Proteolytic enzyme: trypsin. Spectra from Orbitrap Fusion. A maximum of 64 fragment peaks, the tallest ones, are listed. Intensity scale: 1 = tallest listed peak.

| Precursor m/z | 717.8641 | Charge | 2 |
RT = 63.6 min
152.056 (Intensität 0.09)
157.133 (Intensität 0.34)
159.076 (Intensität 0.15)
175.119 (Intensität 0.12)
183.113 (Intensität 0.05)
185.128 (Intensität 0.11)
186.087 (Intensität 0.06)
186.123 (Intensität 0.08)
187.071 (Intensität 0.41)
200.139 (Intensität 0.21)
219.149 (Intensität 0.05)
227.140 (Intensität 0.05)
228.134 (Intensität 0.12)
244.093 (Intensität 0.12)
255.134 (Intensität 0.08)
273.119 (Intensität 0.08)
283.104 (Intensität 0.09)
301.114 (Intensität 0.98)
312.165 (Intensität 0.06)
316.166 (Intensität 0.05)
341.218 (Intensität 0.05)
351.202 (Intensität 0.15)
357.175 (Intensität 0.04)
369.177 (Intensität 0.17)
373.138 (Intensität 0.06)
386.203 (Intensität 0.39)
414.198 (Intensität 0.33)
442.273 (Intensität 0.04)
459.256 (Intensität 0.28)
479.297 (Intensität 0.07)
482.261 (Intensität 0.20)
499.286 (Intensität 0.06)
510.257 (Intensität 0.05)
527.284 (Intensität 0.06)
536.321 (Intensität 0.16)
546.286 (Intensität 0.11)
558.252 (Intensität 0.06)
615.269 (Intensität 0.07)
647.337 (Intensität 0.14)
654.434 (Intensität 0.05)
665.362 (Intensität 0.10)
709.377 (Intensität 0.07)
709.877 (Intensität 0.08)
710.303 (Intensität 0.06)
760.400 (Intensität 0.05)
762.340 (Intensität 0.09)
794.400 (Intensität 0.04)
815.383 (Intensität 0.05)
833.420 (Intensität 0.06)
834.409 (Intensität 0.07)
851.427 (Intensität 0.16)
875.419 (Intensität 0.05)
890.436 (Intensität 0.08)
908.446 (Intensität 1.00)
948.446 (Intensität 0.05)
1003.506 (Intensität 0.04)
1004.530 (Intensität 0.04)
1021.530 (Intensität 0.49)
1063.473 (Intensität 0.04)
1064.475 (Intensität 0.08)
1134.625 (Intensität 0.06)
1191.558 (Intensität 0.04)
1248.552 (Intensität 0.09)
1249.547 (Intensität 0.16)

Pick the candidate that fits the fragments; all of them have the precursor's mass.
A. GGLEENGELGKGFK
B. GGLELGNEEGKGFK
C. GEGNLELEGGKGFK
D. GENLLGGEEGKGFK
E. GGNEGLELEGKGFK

D fits best. b and y ions with a match: 5 for A, 9 for B, 5 for C, 13 for D and 4 for E.

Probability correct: 99%
Peak annotations:
| m/z | ion |
|---|---|
| 159.076 | a2+ |
| 186.123 | int(GK) |
| 187.071 | b2+ |
| 200.139 | int(NL-CO) |
| 228.134 | int(NL) |
| 244.093 | int(EN) |
| 273.119 | a3+ |
| 283.104 | b3-H2O+ |
| 301.114 | b3+ |
| 341.218 | int(NLL) |
| 351.202 | y3+ |
| 357.175 | int(ENL) |
| 373.138 | int(GGEE) |
| 386.203 | a4+ |
| 414.198 | b4+ |
| 479.297 | y4+ |
| 499.286 | a5+ |
| 510.257 | b5-NH3+ |
| 527.284 | b5+ |
| 536.321 | y5+ |
| 665.362 | y6+ |
| 794.400 | y7+ |
| 833.420 | y8-H2O+ |
| 851.427 | y8+ |
| 890.436 | y9-H2O+ |
| 908.446 | y9+ |
| 1021.530 | y10+ |
| 1134.625 | y11+ |